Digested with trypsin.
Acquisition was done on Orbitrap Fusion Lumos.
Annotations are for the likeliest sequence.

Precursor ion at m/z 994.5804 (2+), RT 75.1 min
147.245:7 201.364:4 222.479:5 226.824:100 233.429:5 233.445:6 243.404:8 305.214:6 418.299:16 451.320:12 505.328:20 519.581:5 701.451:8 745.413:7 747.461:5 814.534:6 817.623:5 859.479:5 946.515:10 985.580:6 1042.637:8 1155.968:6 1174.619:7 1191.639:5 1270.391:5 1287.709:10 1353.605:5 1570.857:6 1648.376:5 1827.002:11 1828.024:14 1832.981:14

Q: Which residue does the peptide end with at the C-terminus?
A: That is lysine (K).

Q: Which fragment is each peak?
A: 451.32 y1 +K[TMTpro], 859.48 y5, 946.52 y6 +S, 1174.62 y8 +ID, 1287.71 y9 +I, 1570.86 y12 +SPV, 418.30 b1 +[TMTpro]-L, 505.33 b2 +S, 701.45 b4 +PV, 814.53 b5 +I, 1042.64 b7 +ID, 985.58 parent-H2O(2+), 305.21 cleaved tag

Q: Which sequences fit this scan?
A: [TMTpro]-LSPVIIDSGTSYK[TMTpro]
Confidence in the match: firm

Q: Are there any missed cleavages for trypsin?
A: There are none.